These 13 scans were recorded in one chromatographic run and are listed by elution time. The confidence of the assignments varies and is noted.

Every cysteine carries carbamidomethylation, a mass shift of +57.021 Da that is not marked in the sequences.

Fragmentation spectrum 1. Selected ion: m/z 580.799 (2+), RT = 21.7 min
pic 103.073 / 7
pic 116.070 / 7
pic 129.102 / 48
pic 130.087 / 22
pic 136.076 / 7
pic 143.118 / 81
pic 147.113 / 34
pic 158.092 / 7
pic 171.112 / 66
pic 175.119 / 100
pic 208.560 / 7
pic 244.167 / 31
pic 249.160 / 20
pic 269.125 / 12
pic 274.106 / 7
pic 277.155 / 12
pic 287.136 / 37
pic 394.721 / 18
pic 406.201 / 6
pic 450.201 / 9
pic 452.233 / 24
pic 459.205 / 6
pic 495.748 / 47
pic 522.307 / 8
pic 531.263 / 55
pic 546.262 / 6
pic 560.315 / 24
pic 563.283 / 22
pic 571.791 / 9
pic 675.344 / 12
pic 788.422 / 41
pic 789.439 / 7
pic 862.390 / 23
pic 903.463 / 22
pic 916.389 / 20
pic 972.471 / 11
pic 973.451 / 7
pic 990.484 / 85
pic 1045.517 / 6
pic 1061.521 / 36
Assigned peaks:
| m/z | ion |
|---|---|
| 147.113 | y1 |
| 560.315 | y4 |
| 675.344 | y5 |
| 788.422 | y6 |
| 394.721 | y6^2 |
| 903.463 | y7 |
| 452.233 | y7^2 |
| 990.484 | y8 |
| 495.748 | y8^2 |
| 1061.521 | y9 |
| 531.263 | y9^2 |
| 171.112 | b2 |
| 129.102 | y1-18 |
| 130.087 | y1-17 |
| 972.471 | y8-18 |
| 973.451 | y8-17 |
| 143.118 | a2 |
| 571.791 | prec-18^2 |
| 274.106 | int. ASD |
Sequences that fit:
1. VASDLDRQEK | 99%
Formula: C47H81N15O19
Backbone bonds with an ion: 7 of 9

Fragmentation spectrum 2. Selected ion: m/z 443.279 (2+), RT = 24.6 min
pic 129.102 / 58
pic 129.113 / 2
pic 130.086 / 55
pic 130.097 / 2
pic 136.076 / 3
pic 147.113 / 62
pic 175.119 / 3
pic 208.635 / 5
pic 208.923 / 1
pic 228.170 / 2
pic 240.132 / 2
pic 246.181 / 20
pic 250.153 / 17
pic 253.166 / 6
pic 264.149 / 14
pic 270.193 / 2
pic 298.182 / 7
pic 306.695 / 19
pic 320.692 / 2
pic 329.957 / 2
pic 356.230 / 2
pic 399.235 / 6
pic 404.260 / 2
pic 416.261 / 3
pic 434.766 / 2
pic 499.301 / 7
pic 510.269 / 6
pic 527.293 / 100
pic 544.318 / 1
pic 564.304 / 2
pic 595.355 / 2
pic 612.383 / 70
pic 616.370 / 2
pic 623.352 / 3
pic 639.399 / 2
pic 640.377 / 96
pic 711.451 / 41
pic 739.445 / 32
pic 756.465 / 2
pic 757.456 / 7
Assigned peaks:
| m/z | ion |
|---|---|
| 147.113 | y1 |
| 246.181 | y2 |
| 616.370 | y5 |
| 270.193 | b2 |
| 399.235 | b3 |
| 527.293 | b4 |
| 264.149 | b4^2 |
| 640.377 | b5 |
| 320.692 | b5^2 |
| 739.445 | b6 |
| 129.102 | y1-18 |
| 130.086 | y1-17 |
| 228.170 | y2-18 |
| 253.166 | b2-17 |
| 510.269 | b4-17 |
| 623.352 | b5-17 |
| 499.301 | a4 |
| 612.383 | a5 |
| 711.451 | a6 |
| 434.766 | prec-17^2 |
| 129.113 | imm. R |
Sequences that fit:
1. LREQLVK | 50%
2. LREQIVK | 50%
Leucine and isoleucine cannot be told apart here.

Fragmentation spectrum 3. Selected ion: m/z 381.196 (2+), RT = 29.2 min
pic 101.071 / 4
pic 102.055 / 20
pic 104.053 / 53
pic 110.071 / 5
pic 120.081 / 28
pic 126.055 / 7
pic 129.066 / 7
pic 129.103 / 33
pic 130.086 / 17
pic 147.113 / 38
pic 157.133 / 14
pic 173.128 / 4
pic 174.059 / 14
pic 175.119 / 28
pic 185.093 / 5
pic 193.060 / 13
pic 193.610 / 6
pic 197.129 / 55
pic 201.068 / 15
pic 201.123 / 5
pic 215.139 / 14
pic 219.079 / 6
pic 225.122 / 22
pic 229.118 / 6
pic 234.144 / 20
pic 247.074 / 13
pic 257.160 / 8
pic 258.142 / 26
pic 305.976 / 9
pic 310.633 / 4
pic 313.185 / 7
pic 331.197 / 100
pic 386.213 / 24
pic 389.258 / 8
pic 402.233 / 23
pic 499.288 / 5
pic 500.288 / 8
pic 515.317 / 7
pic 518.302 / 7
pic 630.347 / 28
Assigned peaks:
| m/z | ion |
|---|---|
| 147.113 | y1 |
| 234.144 | y2 |
| 331.197 | y3 |
| 402.233 | y4 |
| 515.317 | y5 |
| 630.347 | y6 |
| 247.074 | b2 |
| 129.103 | y1-18 |
| 130.086 | y1-17 |
| 313.185 | y3-18 |
| 219.079 | a2 |
| 185.093 | int. PS |
| 201.123 | int. DL-28 |
| 229.118 | int. DL |
| 104.053 | imm. M |
Sequences that fit:
1. MDLAPSK | 99%
Formula: C32H56N8O11S
Backbone bonds with an ion: 6 of 6

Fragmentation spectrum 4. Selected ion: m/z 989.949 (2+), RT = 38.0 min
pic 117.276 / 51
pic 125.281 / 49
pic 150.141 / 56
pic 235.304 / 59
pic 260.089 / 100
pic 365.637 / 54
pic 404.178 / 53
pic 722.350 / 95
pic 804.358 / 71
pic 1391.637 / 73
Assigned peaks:
| m/z | ion |
|---|---|
| 722.350 | y6 |
| 1391.637 | y12 |
| 260.089 | b3 |
| 404.178 | int. TSQS |
Sequences that fit:
1. DGSINTSQSMHVGEFNQK | 60%

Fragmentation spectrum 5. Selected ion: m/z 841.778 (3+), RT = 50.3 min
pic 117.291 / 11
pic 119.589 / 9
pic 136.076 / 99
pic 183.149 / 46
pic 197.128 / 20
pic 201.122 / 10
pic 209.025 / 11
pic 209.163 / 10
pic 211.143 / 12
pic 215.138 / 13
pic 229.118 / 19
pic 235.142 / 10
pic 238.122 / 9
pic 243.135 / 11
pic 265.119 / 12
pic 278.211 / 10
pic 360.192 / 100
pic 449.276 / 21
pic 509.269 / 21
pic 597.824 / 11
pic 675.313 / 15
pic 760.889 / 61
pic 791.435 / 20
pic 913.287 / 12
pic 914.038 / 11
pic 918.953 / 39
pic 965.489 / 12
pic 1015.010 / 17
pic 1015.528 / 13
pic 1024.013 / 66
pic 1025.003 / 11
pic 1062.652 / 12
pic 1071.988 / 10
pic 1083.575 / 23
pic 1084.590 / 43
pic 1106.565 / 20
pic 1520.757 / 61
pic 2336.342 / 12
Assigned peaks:
| m/z | ion |
|---|---|
| 791.435 | y7 |
| 1106.565 | y10 |
| 1520.757 | y14 |
| 760.889 | y14^2 |
| 918.953 | y18^2 |
| 1024.013 | y20^2 |
| 215.138 | b2 |
| 1015.010 | y20-18^2 |
| 1015.528 | y20-17^2 |
| 197.128 | b2-18 |
| 360.192 | b3-18 |
| 183.149 | int. PI-28 |
| 201.122 | int. VT |
| 211.143 | int. PI |
| 265.119 | int. TY |
| 136.076 | imm. Y |
Sequences that fit:
1. ITYVPITGGTPSMVTVDGTKTQTR | 90%
Formula: C109H183N29O37S
Backbone bonds with an ion: 6 of 23

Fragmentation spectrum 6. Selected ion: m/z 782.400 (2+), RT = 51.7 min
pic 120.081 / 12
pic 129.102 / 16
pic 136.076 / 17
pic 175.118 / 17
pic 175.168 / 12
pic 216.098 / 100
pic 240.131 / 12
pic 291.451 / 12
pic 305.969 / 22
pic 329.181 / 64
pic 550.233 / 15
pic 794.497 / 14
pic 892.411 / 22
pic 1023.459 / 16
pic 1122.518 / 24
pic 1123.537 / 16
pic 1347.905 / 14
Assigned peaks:
| m/z | ion |
|---|---|
| 550.233 | y4 |
| 892.411 | y7 |
| 1023.459 | y8 |
| 1122.518 | y9 |
| 216.098 | b2 |
| 329.181 | b3 |
| 129.102 | y1-18 |
Sequences that fit:
1. SQIIVMLTQCNEK | 99%
Formula: C65H114N18O22S2
Backbone bonds with an ion: 6 of 12

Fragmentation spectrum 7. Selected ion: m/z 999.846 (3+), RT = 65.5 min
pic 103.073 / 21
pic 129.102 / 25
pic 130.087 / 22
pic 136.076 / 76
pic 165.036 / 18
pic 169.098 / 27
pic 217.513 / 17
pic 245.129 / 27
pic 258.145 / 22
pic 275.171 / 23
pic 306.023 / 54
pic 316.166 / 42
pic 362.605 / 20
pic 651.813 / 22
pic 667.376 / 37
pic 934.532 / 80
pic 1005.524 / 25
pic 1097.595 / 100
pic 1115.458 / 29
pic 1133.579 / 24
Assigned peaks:
| m/z | ion |
|---|---|
| 275.171 | y2 |
| 1005.524 | y8 |
| 1133.579 | y9 |
| 667.376 | b6 |
| 934.532 | b9 |
| 1097.595 | b10 |
| 129.102 | y1-18 |
| 130.087 | y1-17 |
| 258.145 | y2-17 |
| 169.098 | b3-18^2 |
| 245.129 | int. PF |
| 316.166 | int. PFA |
| 136.076 | imm. Y |
Sequences that fit:
1. KPEAQLPAVYPFAAAM(ox)YQNELFNLQK | 60%

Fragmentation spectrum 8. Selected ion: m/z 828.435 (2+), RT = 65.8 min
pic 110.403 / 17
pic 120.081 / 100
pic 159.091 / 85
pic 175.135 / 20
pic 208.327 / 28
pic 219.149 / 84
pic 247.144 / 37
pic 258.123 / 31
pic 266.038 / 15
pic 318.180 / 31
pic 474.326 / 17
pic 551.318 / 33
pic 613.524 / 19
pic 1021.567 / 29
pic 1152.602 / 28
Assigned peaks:
| m/z | ion |
|---|---|
| 551.318 | y4 |
| 1021.567 | y9 |
| 1152.602 | y10 |
| 247.144 | b2 |
| 318.180 | b3 |
| 219.149 | a2 |
| 258.123 | int. AW |
| 120.081 | imm. F |
| 159.091 | imm. W |
Sequences that fit:
1. FVAWMNGLSVYQIK | 90%
Formula: C79H118N18O19S
Backbone bonds with an ion: 5 of 13

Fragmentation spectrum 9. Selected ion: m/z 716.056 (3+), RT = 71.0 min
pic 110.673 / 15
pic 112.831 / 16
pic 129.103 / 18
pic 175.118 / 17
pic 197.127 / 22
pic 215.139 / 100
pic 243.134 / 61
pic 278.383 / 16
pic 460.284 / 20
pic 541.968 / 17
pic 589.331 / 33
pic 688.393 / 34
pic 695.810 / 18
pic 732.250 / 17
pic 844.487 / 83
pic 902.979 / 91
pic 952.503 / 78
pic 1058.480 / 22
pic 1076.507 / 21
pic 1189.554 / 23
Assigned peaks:
| m/z | ion |
|---|---|
| 175.118 | y1 |
| 460.284 | y4 |
| 589.331 | y5 |
| 688.393 | y6 |
| 844.487 | y8 |
| 902.979 | y17^2 |
| 952.503 | y18^2 |
| 243.134 | b2 |
| 1076.507 | b10 |
| 1058.480 | b10-18 |
| 215.139 | a2 |
Sequences that fit:
1. ELVGEYGRGDLIGVVEALTR | 90%
Formula: C94H156N26O31
Backbone bonds with an ion: 8 of 19

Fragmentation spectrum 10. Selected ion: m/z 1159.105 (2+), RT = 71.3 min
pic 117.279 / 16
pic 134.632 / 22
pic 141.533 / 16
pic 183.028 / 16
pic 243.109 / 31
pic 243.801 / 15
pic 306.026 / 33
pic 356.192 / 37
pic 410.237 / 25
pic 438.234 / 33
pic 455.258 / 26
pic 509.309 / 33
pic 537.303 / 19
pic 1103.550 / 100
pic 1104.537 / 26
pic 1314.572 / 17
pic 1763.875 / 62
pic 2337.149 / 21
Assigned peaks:
| m/z | ion |
|---|---|
| 1103.550 | y10 |
| 1763.875 | y16 |
| 243.109 | b3 |
| 356.192 | b4 |
| 455.258 | b5 |
| 438.234 | b5-17 |
| 537.303 | b6-17 |
Sequences that fit:
1. ANGIVVPSTIFDPSELQDLSSK | 60%

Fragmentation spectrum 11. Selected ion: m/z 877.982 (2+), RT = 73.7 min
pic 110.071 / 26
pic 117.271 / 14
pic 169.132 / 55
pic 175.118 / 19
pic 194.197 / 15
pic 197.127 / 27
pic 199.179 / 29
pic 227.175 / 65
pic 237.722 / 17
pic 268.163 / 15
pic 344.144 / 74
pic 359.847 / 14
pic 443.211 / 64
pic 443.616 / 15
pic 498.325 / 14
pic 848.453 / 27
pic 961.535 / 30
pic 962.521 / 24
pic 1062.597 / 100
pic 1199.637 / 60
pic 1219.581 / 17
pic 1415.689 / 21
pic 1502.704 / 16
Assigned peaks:
| m/z | ion |
|---|---|
| 175.118 | y1 |
| 848.453 | y8 |
| 961.535 | y9 |
| 1062.597 | y10 |
| 1199.637 | y11 |
| 344.144 | b3 |
| 443.211 | b4 |
| 199.179 | int. LL-28 |
| 227.175 | int. LL |
| 110.071 | imm. H |
Sequences that fit:
1. IDDVLHTLTGAMSLLR | 90%
Formula: C76H131N21O24S
Backbone bonds with an ion: 7 of 15

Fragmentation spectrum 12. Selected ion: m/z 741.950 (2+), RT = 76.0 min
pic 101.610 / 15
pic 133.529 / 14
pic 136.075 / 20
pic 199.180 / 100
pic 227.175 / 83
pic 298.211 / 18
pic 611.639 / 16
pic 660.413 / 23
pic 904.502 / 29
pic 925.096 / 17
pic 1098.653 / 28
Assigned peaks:
| m/z | ion |
|---|---|
| 660.413 | y6 |
| 1098.653 | y10 |
| 227.175 | b2 |
| 298.211 | b3 |
| 199.180 | a2 |
Sequences that fit:
1. ILASPVELALVVMK | 90%
Formula: C69H123N15O18S
Backbone bonds with an ion: 4 of 13

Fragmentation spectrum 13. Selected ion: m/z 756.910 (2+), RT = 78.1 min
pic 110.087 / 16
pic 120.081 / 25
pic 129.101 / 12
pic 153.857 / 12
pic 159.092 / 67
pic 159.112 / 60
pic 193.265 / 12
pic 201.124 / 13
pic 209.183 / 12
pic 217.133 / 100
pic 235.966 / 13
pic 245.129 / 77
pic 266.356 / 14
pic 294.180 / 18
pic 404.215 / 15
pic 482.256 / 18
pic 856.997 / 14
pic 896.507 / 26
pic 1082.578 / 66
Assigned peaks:
| m/z | ion |
|---|---|
| 294.180 | y2 |
| 482.256 | y4 |
| 896.507 | y8 |
| 1082.578 | y9 |
| 129.101 | y1-18 |
| 159.112 | a2 |
| 201.124 | int. LS |
| 217.133 | int. PF-28 |
| 245.129 | int. PF |
| 120.081 | imm. F |
| 159.092 | imm. W |
Sequences that fit:
1. SVPFWSTLLSTFK | 90%
Formula: C74H109N15O19
Backbone bonds with an ion: 4 of 12

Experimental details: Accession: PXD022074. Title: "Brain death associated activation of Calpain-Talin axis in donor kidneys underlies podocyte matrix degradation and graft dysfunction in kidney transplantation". Derived from Homo sapiens. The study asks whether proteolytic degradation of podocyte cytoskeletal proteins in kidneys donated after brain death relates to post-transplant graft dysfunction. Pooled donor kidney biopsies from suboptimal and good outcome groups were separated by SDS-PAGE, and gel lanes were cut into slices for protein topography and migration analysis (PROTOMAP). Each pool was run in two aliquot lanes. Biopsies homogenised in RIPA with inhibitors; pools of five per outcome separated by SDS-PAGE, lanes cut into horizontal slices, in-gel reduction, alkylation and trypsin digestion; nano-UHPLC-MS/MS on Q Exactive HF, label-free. Sample conditions: run type: fraction series; material: kidney cortex biopsy, pooled; fraction: gel slice 05. The proteins had been digested by trypsin. Recorded on Q Exactive HF.